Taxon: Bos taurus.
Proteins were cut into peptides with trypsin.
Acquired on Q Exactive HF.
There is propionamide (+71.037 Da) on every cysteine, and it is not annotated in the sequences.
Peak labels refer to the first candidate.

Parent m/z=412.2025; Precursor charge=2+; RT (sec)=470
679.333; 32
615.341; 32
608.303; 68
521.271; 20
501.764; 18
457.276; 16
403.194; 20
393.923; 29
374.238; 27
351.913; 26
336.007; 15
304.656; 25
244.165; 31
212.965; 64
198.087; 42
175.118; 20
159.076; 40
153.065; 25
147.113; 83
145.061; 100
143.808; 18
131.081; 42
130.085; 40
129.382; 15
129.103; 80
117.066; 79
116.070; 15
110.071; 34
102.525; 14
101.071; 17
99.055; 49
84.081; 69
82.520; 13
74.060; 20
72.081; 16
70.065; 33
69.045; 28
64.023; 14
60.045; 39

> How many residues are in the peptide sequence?
Number of residues: 8.

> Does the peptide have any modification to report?
Yes, it carries oxidation on M5.

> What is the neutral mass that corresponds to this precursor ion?
822.390 Da, from (m/z − 1.00728) × 2.

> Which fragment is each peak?
147.113 y1 +K, 374.238 y3 +VQ, 521.271 y4 +M(ox), 608.303 y5 +S, 304.656 y5²⁺, 679.333 y6 +A, 145.061 b2 +GS, 129.103 y1-H2O, 130.085 y1-NH3, 457.276 y4-CH4SO, 615.341 y6-CH4SO, 198.087 b3-H2O, 117.066 a2, 403.194 parent-H2O²⁺, 131.081 int SA-CO, 159.076 int SA, 60.045 imm S, 72.081 imm V, 84.081 imm K-NH3, 101.071 imm Q

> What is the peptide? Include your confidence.
GSASM(ox)VQK
Match confidence: 99%
Could also be: -

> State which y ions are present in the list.
y1, y3, y4, y5 and y6.

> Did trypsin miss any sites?
None.

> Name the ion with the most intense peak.
Ion: b2. m/z: 145.061. Corresponds to the first 2 residues (GS), charge 1+.